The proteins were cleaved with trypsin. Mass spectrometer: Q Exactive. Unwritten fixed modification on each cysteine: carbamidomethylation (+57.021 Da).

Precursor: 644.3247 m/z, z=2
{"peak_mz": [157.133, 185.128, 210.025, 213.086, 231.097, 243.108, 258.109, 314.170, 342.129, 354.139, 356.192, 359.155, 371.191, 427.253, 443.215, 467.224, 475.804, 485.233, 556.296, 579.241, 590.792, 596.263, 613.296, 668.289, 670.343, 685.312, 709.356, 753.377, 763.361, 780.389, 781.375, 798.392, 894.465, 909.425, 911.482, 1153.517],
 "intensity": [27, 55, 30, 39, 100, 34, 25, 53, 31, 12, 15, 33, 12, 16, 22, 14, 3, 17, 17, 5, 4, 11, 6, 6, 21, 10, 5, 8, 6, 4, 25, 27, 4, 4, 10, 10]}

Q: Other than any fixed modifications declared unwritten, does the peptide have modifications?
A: None.

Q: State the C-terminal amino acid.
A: T, that is, threonine.

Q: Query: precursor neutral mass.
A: The expression (m/z − 1.00728) × 2 evaluates to 1286.635 Da.

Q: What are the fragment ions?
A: a2 = 157.133 | b2 = 185.128 | y2-H2O = 231.097 | internal-NQ = 243.108 | internal-QE = 258.109 | b3 = 314.170 | internal-NQL = 356.192 | y3-H2O = 359.155 | internal-LQE = 371.191 | b4 = 427.253 | internal-AELE = 443.215 | internal-LENQ = 485.233 | b5 = 556.296 | b6 = 670.343 | b7-H2O = 780.389 | b7-NH3 = 781.375 | b7 = 798.392 | b8 = 911.482

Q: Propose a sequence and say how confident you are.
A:
#1 IAELENQLQET [0.99]